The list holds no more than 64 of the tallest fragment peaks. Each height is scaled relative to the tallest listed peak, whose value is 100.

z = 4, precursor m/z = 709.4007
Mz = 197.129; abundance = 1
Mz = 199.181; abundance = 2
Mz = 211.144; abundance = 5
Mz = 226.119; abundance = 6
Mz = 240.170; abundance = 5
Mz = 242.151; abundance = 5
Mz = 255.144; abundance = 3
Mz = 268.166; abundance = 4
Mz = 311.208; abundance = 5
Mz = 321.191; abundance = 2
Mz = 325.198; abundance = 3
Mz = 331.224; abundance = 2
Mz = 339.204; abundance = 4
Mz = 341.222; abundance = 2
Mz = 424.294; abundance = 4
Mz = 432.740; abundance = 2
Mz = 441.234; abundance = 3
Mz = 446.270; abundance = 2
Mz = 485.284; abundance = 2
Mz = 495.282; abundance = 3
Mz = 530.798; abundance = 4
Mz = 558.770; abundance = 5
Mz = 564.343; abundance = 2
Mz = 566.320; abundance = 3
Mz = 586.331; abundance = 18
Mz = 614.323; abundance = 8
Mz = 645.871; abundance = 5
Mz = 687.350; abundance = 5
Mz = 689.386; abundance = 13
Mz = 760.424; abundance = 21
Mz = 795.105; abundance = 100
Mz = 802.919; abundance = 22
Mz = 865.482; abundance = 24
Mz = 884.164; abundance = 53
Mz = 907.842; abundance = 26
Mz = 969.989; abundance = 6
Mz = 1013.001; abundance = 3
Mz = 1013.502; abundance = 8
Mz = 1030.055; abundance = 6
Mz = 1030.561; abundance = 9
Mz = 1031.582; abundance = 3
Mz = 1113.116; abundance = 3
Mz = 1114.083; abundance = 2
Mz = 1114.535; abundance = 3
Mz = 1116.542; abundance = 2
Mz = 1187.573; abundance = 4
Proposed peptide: LAGPIPARPSAAAAAAASYSALRAPLFPR, probability 0.90
Modifications: none
Chemical formula: C129H208N38O34
Theoretical neutral mass: 2833.5715 Da
Precursor error: +0.8 ppm
Share of listed intensity explained: 64%
Cleavages seen: 10 of 28
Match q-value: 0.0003
Protein: G-rich sequence factor 1 (Grsf1, Q8C5Q4)
Position in protein: 76-104
Species: Mus musculus
Measured neutral mass: 2833.574 Da
Order not shown by the fragments: P6-R8, P9-A15, S20-R29
Peaks accounted for:
Mz = 197.129; abundance = 1; ann = unknown
Mz = 199.181; abundance = 2; ann = unknown
Mz = 211.144; abundance = 5; ann = int PI
Mz = 226.119; abundance = 6; ann = int AGP
Mz = 240.170; abundance = 5; ann = unknown
Mz = 242.151; abundance = 5; ann = b3
Mz = 255.144; abundance = 3; ann = y2-NH3
Mz = 268.166; abundance = 4; ann = int GPI
Mz = 311.208; abundance = 5; ann = a4
Mz = 321.191; abundance = 2; ann = b4-H2O
Mz = 325.198; abundance = 3; ann = int PAR
Mz = 331.224; abundance = 2; ann = unknown
Mz = 339.204; abundance = 4; ann = b4
Mz = 341.222; abundance = 2; ann = unknown
Mz = 424.294; abundance = 4; ann = unknown
Mz = 432.740; abundance = 2; ann = unknown
Mz = 441.234; abundance = 3; ann = unknown
Mz = 446.270; abundance = 2; ann = unknown
Mz = 485.284; abundance = 2; ann = unknown
Mz = 495.282; abundance = 3; ann = unknown
Mz = 530.798; abundance = 4; ann = unknown
Mz = 558.770; abundance = 5; ann = unknown
Mz = 564.343; abundance = 2; ann = y10++
Mz = 566.320; abundance = 3; ann = unknown
Mz = 586.331; abundance = 18; ann = unknown
Mz = 614.323; abundance = 8; ann = unknown
Mz = 645.871; abundance = 5; ann = y11++
Mz = 687.350; abundance = 5; ann = unknown
Mz = 689.386; abundance = 13; ann = y12++
Mz = 760.424; abundance = 21; ann = y14++
Mz = 795.105; abundance = 100; ann = y24+++
Mz = 802.919; abundance = 22; ann = unknown
Mz = 865.482; abundance = 24; ann = unknown
Mz = 884.164; abundance = 53; ann = y27+++
Mz = 907.842; abundance = 26; ann = y28+++
Mz = 969.989; abundance = 6; ann = unknown
Mz = 1013.001; abundance = 3; ann = unknown
Mz = 1013.502; abundance = 8; ann = unknown
Mz = 1030.055; abundance = 6; ann = y21++
Mz = 1030.561; abundance = 9; ann = y21++ isotope
Mz = 1031.582; abundance = 3; ann = unknown
Mz = 1113.116; abundance = 3; ann = unknown
Mz = 1114.083; abundance = 2; ann = unknown
Mz = 1114.535; abundance = 3; ann = unknown
Mz = 1116.542; abundance = 2; ann = unknown
Mz = 1187.573; abundance = 4; ann = unknown

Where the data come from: This sample is of Mus musculus origin. Conditions of this sample: material: nuclear extract; extract: GFP-trap immunoprecipitate. Enzyme used for proteolysis: trypsin. Instrument: Q Exactive HF-X, HCD.